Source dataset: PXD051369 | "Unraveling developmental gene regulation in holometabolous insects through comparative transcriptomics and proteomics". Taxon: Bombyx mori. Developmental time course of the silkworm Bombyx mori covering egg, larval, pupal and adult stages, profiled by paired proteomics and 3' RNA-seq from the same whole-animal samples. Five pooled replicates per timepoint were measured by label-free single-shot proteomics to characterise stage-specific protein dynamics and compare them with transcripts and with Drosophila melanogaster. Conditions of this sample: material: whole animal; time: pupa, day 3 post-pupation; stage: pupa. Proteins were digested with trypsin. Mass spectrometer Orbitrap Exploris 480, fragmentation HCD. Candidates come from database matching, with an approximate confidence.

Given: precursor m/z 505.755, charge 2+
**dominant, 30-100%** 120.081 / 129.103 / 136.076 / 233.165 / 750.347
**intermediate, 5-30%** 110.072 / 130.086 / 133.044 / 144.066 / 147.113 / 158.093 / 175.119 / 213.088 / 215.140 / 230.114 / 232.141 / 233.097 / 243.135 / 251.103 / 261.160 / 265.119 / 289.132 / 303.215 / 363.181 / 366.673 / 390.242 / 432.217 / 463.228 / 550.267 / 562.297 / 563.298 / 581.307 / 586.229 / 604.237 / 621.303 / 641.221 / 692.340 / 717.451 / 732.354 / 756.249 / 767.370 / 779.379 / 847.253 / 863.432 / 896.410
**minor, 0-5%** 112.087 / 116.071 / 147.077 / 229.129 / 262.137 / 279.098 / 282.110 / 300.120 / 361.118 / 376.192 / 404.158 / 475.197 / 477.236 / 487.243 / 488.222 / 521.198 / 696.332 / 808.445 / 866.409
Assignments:
| m/z | ion |
|---|---|
| 120.081 | imm. F |
| 129.103 | y1-H2O |
| 130.086 | y1-NH3 |
| 133.044 | imm. C(cam) |
| 147.113 | y1 |
| 215.140 | int(IE-CO) |
| 233.165 | a2 |
| 243.135 | int(IE) |
| 261.160 | b2 |
| 262.137 | y2 |
| 289.132 | int(C[Carbamidomethyl]K) |
| 361.118 | int(EAC[Carbamidomethyl]) |
| 366.673 | b6-NH3++ |
| 404.158 | int(C[Carbamidomethyl]KD) |
| 432.217 | y7++ |
| 475.197 | int(AC[Carbamidomethyl]KD) |
| 550.267 | y4 |
| 621.303 | y5 |
| 750.347 | y6 |
| 863.432 | y7 |
Best candidate: FIEAC[Carbamidomethyl]KDK
Confidence in the match: near certain
Matched intensity: 54% | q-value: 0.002 | Protein match: Cytochrome c oxidase subunit 5A, mitochondrial (100134927, Q2F5S6) | Protein positions: 98-105 | Organism: Bombyx mori | Measured neutral mass: 1009.495 Da | Stretches of unproven order: C5-K6